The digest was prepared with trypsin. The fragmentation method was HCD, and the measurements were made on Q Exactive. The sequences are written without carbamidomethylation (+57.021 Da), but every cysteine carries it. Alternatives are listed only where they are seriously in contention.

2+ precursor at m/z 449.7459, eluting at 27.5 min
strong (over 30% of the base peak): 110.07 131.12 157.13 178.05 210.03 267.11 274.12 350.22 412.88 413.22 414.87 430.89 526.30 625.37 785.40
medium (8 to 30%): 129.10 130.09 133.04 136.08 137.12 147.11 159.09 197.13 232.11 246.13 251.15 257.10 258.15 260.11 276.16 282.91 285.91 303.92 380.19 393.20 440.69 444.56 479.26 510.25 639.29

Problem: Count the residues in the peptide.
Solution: Residue count: 7.

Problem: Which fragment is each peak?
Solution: 110.07 immonium H; 129.10 y1-H2O; 130.09 y1-NH3; 133.04 immonium C(cam); 147.11 y1; 232.11 int CV-CO; 246.13 a2; 251.15 int LH; 258.15 y2-H2O; 260.11 int CV; 267.11 int HE; 274.12 b2; 276.16 y2; 350.22 int VLH; 380.19 int LHE; 393.20 y6++; 413.22 y3; 479.26 int VLHE; 510.25 int CVLH; 526.30 y4; 625.37 y5; 785.40 y6

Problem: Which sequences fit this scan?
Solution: LCVLHEK, 0.99

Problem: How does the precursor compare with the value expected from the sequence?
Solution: Theoretical m/z = 449.7444, thus error = +3.4 ppm.

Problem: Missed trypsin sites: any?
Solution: No, none.

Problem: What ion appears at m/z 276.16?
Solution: m/z 276.16 corresponds to y2, i.e. the last 2 residues (EK), charge 1+.